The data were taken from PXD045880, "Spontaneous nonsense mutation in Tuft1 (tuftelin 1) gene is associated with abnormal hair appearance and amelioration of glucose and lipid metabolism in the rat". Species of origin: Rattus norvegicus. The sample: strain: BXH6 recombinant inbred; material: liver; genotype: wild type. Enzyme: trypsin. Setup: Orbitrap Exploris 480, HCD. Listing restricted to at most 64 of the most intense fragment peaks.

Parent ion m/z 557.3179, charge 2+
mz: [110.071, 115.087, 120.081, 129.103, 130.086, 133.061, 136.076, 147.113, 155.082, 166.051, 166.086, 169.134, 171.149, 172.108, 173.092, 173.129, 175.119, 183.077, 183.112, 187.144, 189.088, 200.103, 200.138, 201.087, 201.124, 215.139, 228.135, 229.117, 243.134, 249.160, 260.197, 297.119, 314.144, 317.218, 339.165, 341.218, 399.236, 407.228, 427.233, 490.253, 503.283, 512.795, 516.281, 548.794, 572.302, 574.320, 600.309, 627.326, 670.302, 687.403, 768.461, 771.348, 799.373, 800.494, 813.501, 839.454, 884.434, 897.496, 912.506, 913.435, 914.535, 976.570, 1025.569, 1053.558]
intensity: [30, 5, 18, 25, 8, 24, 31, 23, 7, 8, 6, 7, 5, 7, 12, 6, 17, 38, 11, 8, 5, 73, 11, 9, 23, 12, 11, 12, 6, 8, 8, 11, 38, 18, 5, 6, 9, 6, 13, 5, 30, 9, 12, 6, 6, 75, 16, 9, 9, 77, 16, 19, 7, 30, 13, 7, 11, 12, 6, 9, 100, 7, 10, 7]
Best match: AQNLIAGEGLK
How sure: 0.99
Competing matches: none in contention
Formula: C48H84N14O16 | Calculated monoisotopic mass: 1112.6190 Da | Share of listed intensity explained: 59% | Bonds covered: 8 of 10 | Observed mass: 1112.621 Da | Order not fixed by the main ion series: A1-Q2, G7-E8
Marked peaks: y1 (147.113), y2 (260.197), y3 (317.218), y5 (503.283), y6 (574.320), y7 (687.403), y8 (800.494), y9 (914.535), b2 (200.103), b3 (314.144), b4 (427.233), y1-18 (129.103), y1-17 (130.086), y9-17 (897.496), y10-17 (1025.569), y10-18^2+ (512.795), b2-17 (183.077), b3-17 (297.119), a2 (172.108), a4 (399.236), int NL-28 (200.138), int NL (228.135), int NLI (341.218)